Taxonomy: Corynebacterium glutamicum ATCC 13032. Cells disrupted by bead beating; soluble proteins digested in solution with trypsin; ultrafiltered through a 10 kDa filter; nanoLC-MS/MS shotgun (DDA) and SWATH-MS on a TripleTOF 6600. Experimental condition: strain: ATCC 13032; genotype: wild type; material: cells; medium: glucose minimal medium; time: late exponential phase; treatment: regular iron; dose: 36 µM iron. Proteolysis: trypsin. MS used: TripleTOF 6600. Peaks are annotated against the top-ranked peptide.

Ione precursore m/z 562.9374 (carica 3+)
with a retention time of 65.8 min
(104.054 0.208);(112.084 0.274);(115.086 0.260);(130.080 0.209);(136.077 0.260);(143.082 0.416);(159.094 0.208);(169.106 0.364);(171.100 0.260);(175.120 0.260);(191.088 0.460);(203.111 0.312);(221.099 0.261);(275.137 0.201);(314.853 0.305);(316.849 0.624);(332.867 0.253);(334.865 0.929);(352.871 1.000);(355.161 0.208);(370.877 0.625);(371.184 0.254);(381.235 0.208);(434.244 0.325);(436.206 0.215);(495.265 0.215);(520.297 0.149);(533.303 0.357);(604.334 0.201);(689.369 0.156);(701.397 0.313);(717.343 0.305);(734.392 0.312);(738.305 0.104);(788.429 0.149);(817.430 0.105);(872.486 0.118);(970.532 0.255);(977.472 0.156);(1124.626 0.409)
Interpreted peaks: y4 434.244; y5 +V 533.303; y7 +PA 701.397; y8 +S 788.429; a2 191.088; immonium M 104.054; immonium Y 136.077
Ranked matches:
1. SMVTEYGMSPAVGMVK [90%]
PTMs: none
Calculated mass: 1685.7827 Da
Backbone bonds with an ion: 4 of 15
Precursor neutral mass: 1685.790 Da
Stretches of unproven order: S1-M8, P10-A11, G13-K16